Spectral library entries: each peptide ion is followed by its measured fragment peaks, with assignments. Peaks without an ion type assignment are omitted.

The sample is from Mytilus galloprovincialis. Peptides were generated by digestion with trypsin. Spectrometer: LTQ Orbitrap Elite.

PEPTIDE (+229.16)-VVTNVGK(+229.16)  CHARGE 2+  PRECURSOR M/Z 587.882
230.170 999 cleaved tag
301.244 375 a1
315.166 33 VTN internal
329.238 555 b1
376.275 273 y1
428.306 231 b2
433.297 326 y2
529.354 137 b3
532.366 151 y3
615.405 66 a4
625.384 46 b4-H2O
629.382 38 y4-NH3
643.398 329 b4
646.408 214 y4
714.466 93 a5
742.465 160 b5
747.456 413 y5
799.484 54 b6
846.525 438 y6
Match confidence: almost certain

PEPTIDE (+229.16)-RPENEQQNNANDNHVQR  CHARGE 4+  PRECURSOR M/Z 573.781
101.071 257 imm. Q
110.071 926 imm. H
112.087 98 imm. R-NH3
158.093 124 y1-NH3
175.119 603 y1
229.094 89 NN internal
230.078 87 ND internal
230.171 132 cleaved tag
252.110 138 NH internal
286.152 154 y2-NH3
303.177 515 y2
367.138 170 DNH internal
402.246 999 y3
539.305 590 y4
595.342 133 b3-NH3
612.369 105 b3
636.320 109 y5-NH3
653.347 553 y5
709.384 147 b4-NH3
726.414 128 b4
751.349 104 y6-NH3
768.378 358 y6
827.453 103 a5
855.456 127 b5
864.412 86 y7-H2O
865.390 208 y7-NH3
882.417 775 y7
936.426 126 y8-NH3
953.452 345 y8
955.513 103 a6
983.513 207 b6
1083.573 87 a7
1111.574 144 b7
1225.610 193 b8
1339.644 143 b9
Match confidence: almost certain

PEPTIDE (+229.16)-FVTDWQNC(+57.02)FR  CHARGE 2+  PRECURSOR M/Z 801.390
101.071 98 imm. Q
120.081 301 imm. F
159.092 200 imm. W
175.119 168 y1
230.170 849 cleaved tag
305.162 63 y2-NH3
349.244 89 a1
377.239 221 b1
476.308 115 b2
577.356 101 b3
579.237 70 y4-NH3
692.382 770 b4
878.462 83 b5
893.370 129 y6-NH3
910.398 999 y6
1006.522 133 b6
1025.424 131 y7
1225.533 171 y9
Match confidence: almost certain